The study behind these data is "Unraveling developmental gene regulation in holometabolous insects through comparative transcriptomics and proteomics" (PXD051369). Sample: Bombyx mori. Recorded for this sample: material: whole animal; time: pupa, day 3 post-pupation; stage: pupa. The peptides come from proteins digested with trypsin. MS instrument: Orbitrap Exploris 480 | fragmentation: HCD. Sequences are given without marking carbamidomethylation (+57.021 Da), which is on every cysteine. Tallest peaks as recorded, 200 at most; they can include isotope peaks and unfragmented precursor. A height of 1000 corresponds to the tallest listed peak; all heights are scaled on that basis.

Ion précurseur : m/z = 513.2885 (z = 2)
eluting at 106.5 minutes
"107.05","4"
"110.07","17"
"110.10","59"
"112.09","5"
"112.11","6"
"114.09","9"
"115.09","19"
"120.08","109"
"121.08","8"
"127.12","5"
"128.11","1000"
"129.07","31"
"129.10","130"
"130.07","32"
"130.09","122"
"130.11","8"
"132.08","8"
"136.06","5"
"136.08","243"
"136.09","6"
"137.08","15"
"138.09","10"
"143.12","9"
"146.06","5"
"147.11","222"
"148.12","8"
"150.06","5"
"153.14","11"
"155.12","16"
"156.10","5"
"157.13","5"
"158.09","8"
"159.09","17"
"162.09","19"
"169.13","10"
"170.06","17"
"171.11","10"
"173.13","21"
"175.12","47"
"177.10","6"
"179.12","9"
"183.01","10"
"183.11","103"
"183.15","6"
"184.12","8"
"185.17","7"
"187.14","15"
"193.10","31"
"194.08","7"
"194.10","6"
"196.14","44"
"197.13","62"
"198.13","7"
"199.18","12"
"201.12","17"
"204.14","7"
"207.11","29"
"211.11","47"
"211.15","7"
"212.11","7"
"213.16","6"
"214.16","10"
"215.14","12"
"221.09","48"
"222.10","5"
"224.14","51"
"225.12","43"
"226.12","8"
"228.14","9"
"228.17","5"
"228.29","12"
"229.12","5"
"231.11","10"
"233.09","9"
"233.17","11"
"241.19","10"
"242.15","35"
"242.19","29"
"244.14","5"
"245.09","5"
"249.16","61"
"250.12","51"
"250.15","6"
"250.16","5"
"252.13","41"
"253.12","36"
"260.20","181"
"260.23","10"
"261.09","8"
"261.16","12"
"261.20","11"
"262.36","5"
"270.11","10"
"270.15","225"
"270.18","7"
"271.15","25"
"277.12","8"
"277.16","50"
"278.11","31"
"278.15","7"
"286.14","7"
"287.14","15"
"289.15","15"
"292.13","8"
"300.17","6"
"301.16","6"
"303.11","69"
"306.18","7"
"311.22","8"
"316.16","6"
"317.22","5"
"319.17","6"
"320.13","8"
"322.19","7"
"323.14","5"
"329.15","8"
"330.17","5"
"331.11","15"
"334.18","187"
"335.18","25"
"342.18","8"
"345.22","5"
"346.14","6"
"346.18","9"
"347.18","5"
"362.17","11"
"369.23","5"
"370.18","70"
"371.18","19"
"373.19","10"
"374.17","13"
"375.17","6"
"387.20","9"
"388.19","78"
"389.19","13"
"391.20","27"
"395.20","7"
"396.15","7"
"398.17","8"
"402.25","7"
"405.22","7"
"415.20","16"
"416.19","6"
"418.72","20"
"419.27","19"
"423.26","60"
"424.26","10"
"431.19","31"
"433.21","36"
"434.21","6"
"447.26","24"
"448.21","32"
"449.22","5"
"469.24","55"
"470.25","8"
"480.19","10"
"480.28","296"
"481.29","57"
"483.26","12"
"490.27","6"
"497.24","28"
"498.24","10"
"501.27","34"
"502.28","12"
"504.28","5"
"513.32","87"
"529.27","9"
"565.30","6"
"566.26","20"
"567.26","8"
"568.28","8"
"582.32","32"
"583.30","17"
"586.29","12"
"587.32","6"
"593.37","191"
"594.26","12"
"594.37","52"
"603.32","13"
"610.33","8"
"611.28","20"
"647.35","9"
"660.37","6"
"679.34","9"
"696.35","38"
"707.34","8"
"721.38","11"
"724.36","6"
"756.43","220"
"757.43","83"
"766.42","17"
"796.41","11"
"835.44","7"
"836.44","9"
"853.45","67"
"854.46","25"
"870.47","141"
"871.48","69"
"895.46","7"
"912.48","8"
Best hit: [Acetyl]-LNYLGYLK
Confidence: 0.80
Other possibilities: -
Precursor neutral mass: 1024.562 Da
What each peak is:
m/z 128.11: a1+
m/z 480.28: y4+
m/z 136.08: imm Y
m/z 270.15: b2+
m/z 147.11: y1+
m/z 756.43: y6+
m/z 593.37: y5+
m/z 334.18: int(YLG)
m/z 260.20: y2+
m/z 870.47: y7+
m/z 129.10: y1-H2O+
m/z 130.09: y1-NH3+
m/z 757.43: y6+ iso1
m/z 871.48: y7+ iso1
m/z 853.45: y7-NH3+
m/z 249.16: int(YL-CO)
m/z 423.26: y3+
m/z 481.29: y4+ iso1
m/z 594.37: y5+ iso1
m/z 250.12: int(NY-CO)
m/z 277.16: int(YL)
m/z 221.09: int(GY)
m/z 252.13: b2-H2O+
m/z 253.12: b2-NH3+
m/z 433.21: b3+
m/z 242.15: a2+
m/z 193.10: int(GY-CO)
m/z 278.11: int(NY)
m/z 242.19: y2-H2O+
m/z 497.24: int(YLGY)
m/z 391.20: int(NYL)
m/z 854.46: y7-NH3+ iso1
m/z 335.18: int(YLG) iso1
m/z 271.15: b2+ iso1
m/z 447.26: int(LGYL)
m/z 415.20: b3-H2O+
m/z 137.08: imm Y iso1
m/z 586.29: b5-NH3+
m/z 424.26: y3+ iso1
m/z 171.11: int(LG)
m/z 498.24: int(YLGY) iso1
m/z 143.12: int(LG-CO)
m/z 529.27: b4-NH3+
m/z 130.11: y1-H2O+ iso1
m/z 148.12: y1+ iso1
m/z 405.22: a3+
m/z 416.19: b3-NH3+
m/z 434.21: b3+ iso1
m/z 194.10: int(GY-CO) iso1
m/z 222.10: int(GY) iso1
m/z 504.28: precursor-H2O++
m/z 250.16: int(YL-CO) iso1
m/z 156.10: b1+